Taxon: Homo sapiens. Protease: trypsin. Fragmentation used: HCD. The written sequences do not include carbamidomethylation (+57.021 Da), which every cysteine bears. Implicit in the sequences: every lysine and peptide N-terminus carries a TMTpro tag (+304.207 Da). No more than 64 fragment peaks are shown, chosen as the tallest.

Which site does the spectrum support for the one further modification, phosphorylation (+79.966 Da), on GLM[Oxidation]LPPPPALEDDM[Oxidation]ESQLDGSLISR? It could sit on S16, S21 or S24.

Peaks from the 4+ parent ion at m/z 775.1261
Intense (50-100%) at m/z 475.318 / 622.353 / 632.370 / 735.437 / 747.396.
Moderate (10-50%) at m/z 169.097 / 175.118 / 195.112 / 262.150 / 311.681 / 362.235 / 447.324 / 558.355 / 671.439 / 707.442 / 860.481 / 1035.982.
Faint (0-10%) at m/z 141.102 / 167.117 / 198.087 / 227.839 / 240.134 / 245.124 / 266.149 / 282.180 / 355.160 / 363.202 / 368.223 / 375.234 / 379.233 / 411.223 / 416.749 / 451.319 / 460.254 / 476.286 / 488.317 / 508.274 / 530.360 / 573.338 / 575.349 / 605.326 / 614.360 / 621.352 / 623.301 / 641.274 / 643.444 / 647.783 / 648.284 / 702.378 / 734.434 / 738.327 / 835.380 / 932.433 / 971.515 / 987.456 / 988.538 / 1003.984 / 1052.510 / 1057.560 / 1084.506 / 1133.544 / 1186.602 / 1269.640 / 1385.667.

Agreement with y(6) at 632.370, y(7) at 747.396 and y(8) at 860.481 is found for S16 but not for S21. Modification at S16 explains y(6) at 632.370, y(7) at 747.396 and y(8) at 860.481; modification at S24 does not. The peptide is GLM[Oxidation]LPPPPALEDDM[Oxidation]ES[Phospho]QLDGSLISR; the site is S16.

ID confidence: 0.99
What each peak is: 175.118: y(1), 262.150: y(2), 375.234: y(3), 488.317: y(4), 575.349: y(5), 632.370: y(6), 747.396: y(7), 860.481: y(8), 988.538: y(9), 362.235: b(1), 475.318: b(2), 622.353: b(3), 735.437: b(4), 245.124: y(2)-NH3, 614.360: y(6)-H2O, 971.515: y(9)-NH3, 1057.560: y(10)-H3PO4, 1186.602: y(11)-H3PO4, 987.456: y(18)-H3PO4^2+, 1035.982: y(19)-H3PO4^2+, 1084.506: y(20)-H3PO4^2+, 558.355: b(3)-CH4SO, 671.439: b(4)-CH4SO, 447.324: a(2), 707.442: a(4), 141.102: internal PA-CO, 167.117: internal PP-CO, 169.097: internal PA, 195.112: internal PP, 266.149: internal PPA, 282.180: internal PAL, 363.202: internal PPPA, 379.233: internal PPAL, 411.223: internal PALE, 460.254: internal PPPPA, 476.286: internal PPPAL, 508.274: internal PPALE, 573.338: internal PPPPAL, 605.326: internal PPPALE, 623.301: internal PPALED, 641.274: internal PALEDD